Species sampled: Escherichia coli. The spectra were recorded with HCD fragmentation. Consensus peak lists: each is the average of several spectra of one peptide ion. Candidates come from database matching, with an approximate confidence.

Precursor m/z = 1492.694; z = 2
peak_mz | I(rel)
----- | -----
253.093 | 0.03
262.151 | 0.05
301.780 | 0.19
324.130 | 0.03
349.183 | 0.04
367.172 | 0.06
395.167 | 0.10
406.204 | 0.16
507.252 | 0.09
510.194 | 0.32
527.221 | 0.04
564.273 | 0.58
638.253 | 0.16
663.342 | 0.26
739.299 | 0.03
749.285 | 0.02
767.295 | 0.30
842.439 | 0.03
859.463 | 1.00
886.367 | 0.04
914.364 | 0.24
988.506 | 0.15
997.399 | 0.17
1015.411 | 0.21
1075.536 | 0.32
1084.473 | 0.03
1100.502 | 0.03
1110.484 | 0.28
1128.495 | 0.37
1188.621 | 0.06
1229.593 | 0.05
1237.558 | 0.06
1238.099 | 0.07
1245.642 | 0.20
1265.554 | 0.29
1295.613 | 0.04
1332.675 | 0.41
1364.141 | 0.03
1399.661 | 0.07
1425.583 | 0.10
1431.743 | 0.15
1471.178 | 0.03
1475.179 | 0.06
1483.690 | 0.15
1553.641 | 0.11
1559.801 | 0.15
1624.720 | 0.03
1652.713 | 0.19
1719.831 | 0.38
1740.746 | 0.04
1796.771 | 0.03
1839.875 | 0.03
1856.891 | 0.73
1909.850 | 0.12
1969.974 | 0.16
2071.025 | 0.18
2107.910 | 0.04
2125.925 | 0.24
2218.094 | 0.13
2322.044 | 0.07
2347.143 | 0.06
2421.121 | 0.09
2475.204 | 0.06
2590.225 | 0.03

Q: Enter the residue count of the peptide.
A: Residue count: 28.

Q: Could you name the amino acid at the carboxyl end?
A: R = arginine.

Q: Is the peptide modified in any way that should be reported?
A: Yes. To be listed: carbamidomethylation on C12.

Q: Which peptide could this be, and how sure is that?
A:
1) GEAHDQEFTIHC(cam)QVSGLSEPVVGTGSSR: very high, 99%

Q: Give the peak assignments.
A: 253.093 -> int(HD); 262.151 -> y2; 324.130 -> int(AHD); 349.183 -> y3; 367.172 -> a4; 395.167 -> b4; 406.204 -> y4; 507.252 -> y5; 510.194 -> b5; 564.273 -> y6; 638.253 -> b6; 663.342 -> y7; 739.299 -> a7; 749.285 -> b7-H2O; 767.295 -> b7; 842.439 -> y9-NH3; 859.463 -> y9; 886.367 -> a8; 914.364 -> b8; 988.506 -> y10; 997.399 -> b9-H2O; 1015.411 -> b9; 1075.536 -> y11; 1100.502 -> a10; 1110.484 -> b10-H2O; 1128.495 -> b10; 1188.621 -> y12; 1229.593 -> y23-NH3^2+; 1237.558 -> a11; 1238.099 -> y23^2+; 1245.642 -> y13; 1265.554 -> b11; 1295.613 -> y24^2+; 1332.675 -> y14; 1364.141 -> y25^2+; 1399.661 -> y26^2+; 1425.583 -> b12; 1431.743 -> y15; 1483.690 -> prec-H2O^2+; 1553.641 -> b13; 1559.801 -> y16; 1624.720 -> a14; 1652.713 -> b14; 1719.831 -> y17; 1796.771 -> b16; 1839.875 -> y18-NH3; 1856.891 -> y18; 1909.850 -> b17; 1969.974 -> y19; 2071.025 -> y20; 2107.910 -> b19-H2O; 2125.925 -> b19; 2218.094 -> y21; 2322.044 -> b21; 2347.143 -> y22; 2421.121 -> b22; 2475.204 -> y23; 2590.225 -> y24

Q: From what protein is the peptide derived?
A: Ribonuclease 3 (rnc, P0A7Y0), residues 181 to 208.

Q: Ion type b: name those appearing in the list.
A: b4, b5, b6, b7, b8, b9, b10, b11, b12, b13, b14, b16, b17, b19, b21 and b22.

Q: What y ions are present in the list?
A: y2, y3, y4, y5, y6, y7, y9, y10, y11, y12, y13, y14, y15, y16, y17, y18, y19, y20, y21, y22, y23, y24, y25 and y26.

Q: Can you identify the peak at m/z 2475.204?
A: m/z 2475.204 is identified as y23, representing the last 23 residues (QEFTIHCQVSGLSEPVVGTGSSR), charge 1+.